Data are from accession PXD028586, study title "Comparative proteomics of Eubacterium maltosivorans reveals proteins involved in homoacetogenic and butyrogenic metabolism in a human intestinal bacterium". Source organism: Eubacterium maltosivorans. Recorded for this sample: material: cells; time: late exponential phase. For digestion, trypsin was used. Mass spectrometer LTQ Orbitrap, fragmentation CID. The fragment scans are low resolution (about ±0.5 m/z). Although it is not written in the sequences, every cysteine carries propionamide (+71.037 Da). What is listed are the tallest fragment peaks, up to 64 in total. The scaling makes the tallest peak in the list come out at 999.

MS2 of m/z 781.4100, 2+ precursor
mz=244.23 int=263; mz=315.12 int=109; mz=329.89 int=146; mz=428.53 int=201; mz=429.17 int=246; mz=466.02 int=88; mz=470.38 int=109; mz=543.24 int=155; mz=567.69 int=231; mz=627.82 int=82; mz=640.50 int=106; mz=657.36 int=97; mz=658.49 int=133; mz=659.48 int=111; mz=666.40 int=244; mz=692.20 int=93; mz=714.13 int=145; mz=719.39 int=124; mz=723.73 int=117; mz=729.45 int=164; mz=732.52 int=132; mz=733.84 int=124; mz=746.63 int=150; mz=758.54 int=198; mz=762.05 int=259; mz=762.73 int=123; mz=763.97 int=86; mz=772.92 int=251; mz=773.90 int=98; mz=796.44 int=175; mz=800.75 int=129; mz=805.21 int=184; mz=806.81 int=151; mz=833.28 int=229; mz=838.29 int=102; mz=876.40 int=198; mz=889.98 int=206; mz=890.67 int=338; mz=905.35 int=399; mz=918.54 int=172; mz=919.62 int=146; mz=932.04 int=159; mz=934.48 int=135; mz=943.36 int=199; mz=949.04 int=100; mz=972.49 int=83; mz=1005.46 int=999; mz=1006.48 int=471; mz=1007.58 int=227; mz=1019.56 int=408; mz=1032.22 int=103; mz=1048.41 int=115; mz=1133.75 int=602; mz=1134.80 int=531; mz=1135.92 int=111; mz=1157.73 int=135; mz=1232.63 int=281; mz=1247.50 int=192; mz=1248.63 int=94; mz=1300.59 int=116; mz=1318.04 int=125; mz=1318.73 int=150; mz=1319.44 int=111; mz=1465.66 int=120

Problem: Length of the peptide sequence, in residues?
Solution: 14 residues long.

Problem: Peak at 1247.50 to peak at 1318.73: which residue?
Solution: The peaks are 71.23 apart, matching alanine (A) with residue mass 71.04.

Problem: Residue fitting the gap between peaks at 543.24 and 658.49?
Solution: It works out to 115.25, which fits aspartate (D) (residue mass 115.03).

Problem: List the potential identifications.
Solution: DDVVKSLFDDIAPK
Match probability: 99%
Alternative assignments: none

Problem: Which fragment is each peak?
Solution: 244.23 (y2), 315.12 (y3), 428.53 (y4), 429.17 (b4), 543.24 (y5), 658.49 (y6), 666.40 (y12^2), 805.21 (y7), 918.54 (y8), 1005.46 (y9), 1006.48 (y9+i), 1019.56 (b9), 1133.75 (y10), 1134.80 (y10+i), 1232.63 (y11), 1247.50 (b11), 1248.63 (b11+i), 1300.59 (b12-18), 1318.73 (b12)

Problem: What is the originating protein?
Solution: Large ribosomal subunit protein bL17 (rplQ, A0A4P9C891), residues 70 to 83.